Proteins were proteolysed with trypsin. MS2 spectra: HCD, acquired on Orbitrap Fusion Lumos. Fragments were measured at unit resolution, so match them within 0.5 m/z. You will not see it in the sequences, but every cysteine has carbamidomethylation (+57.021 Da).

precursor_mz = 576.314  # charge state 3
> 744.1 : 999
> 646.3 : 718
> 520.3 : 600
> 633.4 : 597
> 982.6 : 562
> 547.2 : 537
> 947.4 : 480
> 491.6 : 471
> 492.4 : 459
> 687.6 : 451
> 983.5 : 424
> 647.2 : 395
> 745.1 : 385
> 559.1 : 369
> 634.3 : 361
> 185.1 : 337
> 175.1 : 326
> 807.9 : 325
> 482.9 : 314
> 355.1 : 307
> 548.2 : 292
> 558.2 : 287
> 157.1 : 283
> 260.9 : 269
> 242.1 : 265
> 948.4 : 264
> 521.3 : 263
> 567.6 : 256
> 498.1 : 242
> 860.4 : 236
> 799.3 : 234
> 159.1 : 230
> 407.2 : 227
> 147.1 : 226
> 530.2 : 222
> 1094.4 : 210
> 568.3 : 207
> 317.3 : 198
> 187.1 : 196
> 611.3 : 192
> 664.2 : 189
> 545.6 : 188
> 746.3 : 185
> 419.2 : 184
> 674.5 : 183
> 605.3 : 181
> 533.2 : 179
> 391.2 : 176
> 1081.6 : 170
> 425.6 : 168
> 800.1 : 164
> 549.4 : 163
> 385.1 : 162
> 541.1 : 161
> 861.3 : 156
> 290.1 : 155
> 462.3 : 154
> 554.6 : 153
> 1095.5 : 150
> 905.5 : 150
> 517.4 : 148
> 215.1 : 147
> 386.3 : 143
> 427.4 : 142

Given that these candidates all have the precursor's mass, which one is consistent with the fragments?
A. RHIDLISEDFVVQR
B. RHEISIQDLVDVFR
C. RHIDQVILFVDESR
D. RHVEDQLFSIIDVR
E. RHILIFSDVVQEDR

E fits best.

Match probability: 0.99
What each peak is: [(646.3, "y5"), (520.3, "b4"), (633.4, "b5"), (982.6, "b8"), (547.2, "y4"), (947.4, "y8"), (491.6, "b8²⁺"), (983.5, "b8 isotope"), (647.2, "y5 isotope"), (175.1, "y1"), (482.9, "b8-H2O²⁺"), (260.9, "b4²⁺"), (948.4, "y8 isotope"), (521.3, "b4 isotope"), (860.4, "y7"), (407.2, "b3"), (530.2, "y4-NH3"), (1094.4, "y9"), (317.3, "b5²⁺"), (419.2, "y3"), (1081.6, "b9"), (861.3, "y7 isotope"), (290.1, "y2"), (1095.5, "y9 isotope")]